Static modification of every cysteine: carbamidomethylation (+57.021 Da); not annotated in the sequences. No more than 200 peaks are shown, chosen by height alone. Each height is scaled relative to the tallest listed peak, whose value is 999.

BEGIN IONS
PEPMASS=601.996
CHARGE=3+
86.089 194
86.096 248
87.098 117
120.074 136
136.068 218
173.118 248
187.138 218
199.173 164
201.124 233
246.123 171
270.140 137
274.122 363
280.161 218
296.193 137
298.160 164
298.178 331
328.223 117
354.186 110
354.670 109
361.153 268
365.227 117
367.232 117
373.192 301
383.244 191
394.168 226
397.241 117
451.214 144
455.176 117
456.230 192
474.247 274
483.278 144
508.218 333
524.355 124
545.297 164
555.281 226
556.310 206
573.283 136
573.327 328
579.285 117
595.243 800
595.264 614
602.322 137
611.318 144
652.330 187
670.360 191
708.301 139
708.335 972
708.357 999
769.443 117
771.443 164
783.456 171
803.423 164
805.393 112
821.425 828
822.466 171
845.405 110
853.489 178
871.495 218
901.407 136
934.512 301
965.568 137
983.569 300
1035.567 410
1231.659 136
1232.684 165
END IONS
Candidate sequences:
1) SLCLVPVTLLLSNCSK [high, 99%]
Chemical formula: C78H138N20O24S2
Calculated mass: 1802.9634 Da
Explained intensity: 47%
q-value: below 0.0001
From protein: Trafficking protein particle complex subunit 8 (TRAPPC8, Q9Y2L5)
Location: 1328-1343
Taxon: Homo sapiens
Annotated peaks: 708.335 (y6); 821.425 (y7); 595.243 (y5); 1035.567 (y9); 274.122 (internal LC); 508.218 (y4); 298.178 (internal PVT); 373.192 (internal CLV); 934.512 (y8); 983.569 (b9); 474.247 (b4); 361.153 (b3); 86.096 (imm L/I); 201.124 (b2); 394.168 (y3); 456.230 (b4-18); 670.360 (b6); 803.423 (y7-18); 965.568 (b9-18); 1231.659 (y11); 328.223 (internal TLL); 769.443 (b7); 354.670 (y6(2+))

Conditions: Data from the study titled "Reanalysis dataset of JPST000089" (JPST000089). The specimen is from Homo sapiens. Recorded for this sample: strain: TIG-120; material: dermal fibroblast cells. Digestion: trypsin. The instrument in this experiment was TripleTOF 5600.